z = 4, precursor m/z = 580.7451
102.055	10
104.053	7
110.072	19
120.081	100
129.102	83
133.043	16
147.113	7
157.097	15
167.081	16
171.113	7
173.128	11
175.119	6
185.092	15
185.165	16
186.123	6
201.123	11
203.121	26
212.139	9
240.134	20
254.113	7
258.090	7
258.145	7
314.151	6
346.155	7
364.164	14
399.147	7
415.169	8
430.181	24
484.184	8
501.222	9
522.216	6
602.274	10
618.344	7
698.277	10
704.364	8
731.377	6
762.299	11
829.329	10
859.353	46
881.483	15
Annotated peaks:
y1+: 147.113
y3+: 364.164
y4+: 501.222
y5+: 602.274
y6+: 762.299
y7+: 859.353
y7++: 430.181
b3+: 346.155
b7+: 829.329
b7++: 415.169
b9++: 522.216
y1-H2O+: 129.102
y2-H2O+: 186.123
a1+: 133.043
int. SP-CO: 157.097
int. SP-H2O: 167.081
int. SP: 185.092
int. PC(+57.02): 258.090
int. C(+57.02)TH: 399.147
int. PPC(+57.02)E: 484.184
int. PPC(+57.02)EVD: 698.277
Imm-E: 102.055
Imm-H: 110.072
Imm-F: 120.081
Plausible peptides:
* C(+57.02)GKPPC(+57.02)EVDSPSFPC(+57.02)THC(+57.02)GK | fairly high, 90%
PTMs: carbamidomethylation on C1, carbamidomethylation on C6, carbamidomethylation on C15 and carbamidomethylation on C18; Formula: C95H146N28O32S4; Calculated monoisotopic mass: 2318.9541 Da; Cleavages seen: 9 of 19; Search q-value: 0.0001; Measured neutral mass: 2318.951 Da

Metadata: Organism: Homo sapiens. The sample: strain: HEK293T; material: nuclear extract pull-down; extract: mononucleosome pull-down, in-gel digest; bait: H2AK119ub1 mononucleosome and unmodified H2A mononucleosome mixed. Protein digestion was performed with trypsin. Instrument = Q Exactive; fragmentation = HCD.